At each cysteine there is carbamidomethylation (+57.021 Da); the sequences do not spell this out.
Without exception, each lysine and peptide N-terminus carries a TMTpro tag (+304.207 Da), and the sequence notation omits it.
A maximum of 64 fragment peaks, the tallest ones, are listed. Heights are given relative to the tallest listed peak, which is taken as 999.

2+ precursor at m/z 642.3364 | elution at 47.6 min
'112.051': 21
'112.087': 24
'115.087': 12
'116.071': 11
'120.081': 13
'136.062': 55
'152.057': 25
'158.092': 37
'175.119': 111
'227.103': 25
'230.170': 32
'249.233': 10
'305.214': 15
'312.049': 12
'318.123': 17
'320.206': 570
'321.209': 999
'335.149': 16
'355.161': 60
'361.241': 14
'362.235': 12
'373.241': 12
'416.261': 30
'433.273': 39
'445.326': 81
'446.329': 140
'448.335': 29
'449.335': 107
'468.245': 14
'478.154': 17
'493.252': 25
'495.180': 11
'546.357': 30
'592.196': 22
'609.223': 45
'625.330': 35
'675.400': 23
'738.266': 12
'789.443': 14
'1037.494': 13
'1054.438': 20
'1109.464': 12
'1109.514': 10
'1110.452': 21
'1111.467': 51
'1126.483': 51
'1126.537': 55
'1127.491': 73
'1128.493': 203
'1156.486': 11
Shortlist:
  QQTEGNFR 90%
Modified residues: only the fixed ones
Formula: C48[13C]7H87N15[15N]2O18
Calculated monoisotopic mass: 1282.6591 Da
Precursor error: -0.6 ppm
Cleavages seen: 3 of 7
Measured neutral mass: 1282.658 Da
Residues whose order the peaks leave open: Q2-E4, G5-F7
Annotated peaks:
imm. R-NH3: 112.09
imm. F: 120.08
y1-NH3: 158.09
y1: 175.12
cleaved tag: 305.21
b1: 433.27
y4: 493.25
Probably co-isolated: GAIENCCR [z=2] - y2 335.15, y3 495.18, b3 546.36, y4 609.22, b4 675.40, y5 738.27, b5 789.44

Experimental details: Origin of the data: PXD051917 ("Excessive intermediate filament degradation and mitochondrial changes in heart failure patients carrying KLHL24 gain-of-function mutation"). The sample originates from Homo sapiens. Protein cleavage by trypsin. The instrument in this experiment was Orbitrap Exploris 480; ions were fragmented by HCD.